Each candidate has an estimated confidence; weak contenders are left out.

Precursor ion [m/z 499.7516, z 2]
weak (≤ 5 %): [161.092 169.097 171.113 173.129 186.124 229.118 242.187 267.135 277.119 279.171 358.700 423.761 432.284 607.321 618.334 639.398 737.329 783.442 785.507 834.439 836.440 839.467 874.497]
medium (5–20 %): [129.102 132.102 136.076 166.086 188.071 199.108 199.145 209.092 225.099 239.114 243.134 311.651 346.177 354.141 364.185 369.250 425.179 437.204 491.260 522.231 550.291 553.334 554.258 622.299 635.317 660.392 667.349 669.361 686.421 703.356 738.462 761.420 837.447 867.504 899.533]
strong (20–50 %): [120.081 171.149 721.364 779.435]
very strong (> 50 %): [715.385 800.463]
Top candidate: SHEAPIPTF
Estimated confidence: firm, 99%
PTMs: none | Chemical formula: C46H67N11O14 | Calculated mass: 997.4869 Da | Explained intensity: 17% | Backbone bonds with an ion: 7 of 8 | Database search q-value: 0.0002 | Protein match: SH2 domain-containing protein 2A (SH2D2A, Q9NP31) | Position in protein: 13-21 | Organism: Homo sapiens | Neutral mass: 997.489 Da
Fragment matches: F immonium 120.081, y1 166.086, b2 225.099, y2 267.135, y3-H2O 346.177, b3 354.141, y3 364.185, b4 425.179, b5 522.231, a6 607.321, b6 635.317

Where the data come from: The sample was sourced from Homo sapiens. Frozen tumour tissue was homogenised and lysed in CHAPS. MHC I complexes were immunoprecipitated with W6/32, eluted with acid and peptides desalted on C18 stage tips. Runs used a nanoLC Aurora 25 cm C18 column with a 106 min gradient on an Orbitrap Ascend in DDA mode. Experimental condition: material: primary tumor tissue (colon); clinical group: colorectal adenocarcinoma; extract: HLA class I peptides (W6/32 immunoprecipitation). Data were acquired on peptides that had not been treated with a protease. Acquired on Orbitrap Ascend.